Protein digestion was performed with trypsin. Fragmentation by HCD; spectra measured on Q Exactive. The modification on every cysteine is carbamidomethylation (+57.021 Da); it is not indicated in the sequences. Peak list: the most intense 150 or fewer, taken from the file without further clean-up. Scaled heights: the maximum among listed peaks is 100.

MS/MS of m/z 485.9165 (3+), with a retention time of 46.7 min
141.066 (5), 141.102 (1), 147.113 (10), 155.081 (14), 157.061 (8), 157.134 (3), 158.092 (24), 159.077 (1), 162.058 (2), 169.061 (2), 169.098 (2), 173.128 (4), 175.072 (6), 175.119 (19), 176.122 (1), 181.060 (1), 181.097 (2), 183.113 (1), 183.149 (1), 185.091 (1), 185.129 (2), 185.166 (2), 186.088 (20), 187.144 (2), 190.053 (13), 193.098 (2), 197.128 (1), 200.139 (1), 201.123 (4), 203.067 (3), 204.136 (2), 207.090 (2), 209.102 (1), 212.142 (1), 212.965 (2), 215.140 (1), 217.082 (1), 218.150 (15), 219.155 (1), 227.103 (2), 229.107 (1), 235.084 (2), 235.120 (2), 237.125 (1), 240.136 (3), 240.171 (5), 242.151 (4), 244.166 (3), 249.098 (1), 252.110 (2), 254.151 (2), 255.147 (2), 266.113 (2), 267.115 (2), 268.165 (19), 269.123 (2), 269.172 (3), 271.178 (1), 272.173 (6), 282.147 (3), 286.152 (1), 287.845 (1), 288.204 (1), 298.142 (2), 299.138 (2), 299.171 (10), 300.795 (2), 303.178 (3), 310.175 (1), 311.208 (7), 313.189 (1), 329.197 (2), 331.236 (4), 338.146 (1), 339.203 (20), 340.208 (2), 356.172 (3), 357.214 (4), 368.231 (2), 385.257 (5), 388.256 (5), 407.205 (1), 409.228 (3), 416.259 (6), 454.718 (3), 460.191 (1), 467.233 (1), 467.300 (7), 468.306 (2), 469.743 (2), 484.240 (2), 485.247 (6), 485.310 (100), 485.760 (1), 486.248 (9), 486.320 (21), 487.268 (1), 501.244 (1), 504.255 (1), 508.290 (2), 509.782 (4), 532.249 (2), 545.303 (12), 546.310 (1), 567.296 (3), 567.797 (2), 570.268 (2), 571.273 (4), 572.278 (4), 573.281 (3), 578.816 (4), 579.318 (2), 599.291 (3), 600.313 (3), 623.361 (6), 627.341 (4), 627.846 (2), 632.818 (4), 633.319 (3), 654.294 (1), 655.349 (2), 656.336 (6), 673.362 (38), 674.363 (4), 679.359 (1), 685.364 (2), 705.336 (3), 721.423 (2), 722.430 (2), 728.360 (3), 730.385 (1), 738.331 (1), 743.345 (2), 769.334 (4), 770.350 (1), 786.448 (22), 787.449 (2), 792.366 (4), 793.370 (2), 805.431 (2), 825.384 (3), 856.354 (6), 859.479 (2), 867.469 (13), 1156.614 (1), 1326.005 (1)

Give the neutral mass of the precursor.
Computed: 1454.728 Da. Method: (m/z − 1.00728) × 3.

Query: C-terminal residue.
Arginine, R.

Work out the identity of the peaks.
y1 = 175.119; y2 = 272.173; y3 = 409.228; y5 = 623.361; y6 = 722.430; y7 = 859.479; y10 = 1156.614; y10++ = 578.816; y11++ = 627.341; b2 = 203.067; y1-NH3 = 158.092; y2-NH3 = 255.147; y5-H2O++ = 303.178; a2 = 175.072; y1 M+1 = 176.122; y10++ M+1 = 579.318; y11++ M+1 = 627.846

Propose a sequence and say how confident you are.
SDPPEAHVTLHPR
Probability correct: 99%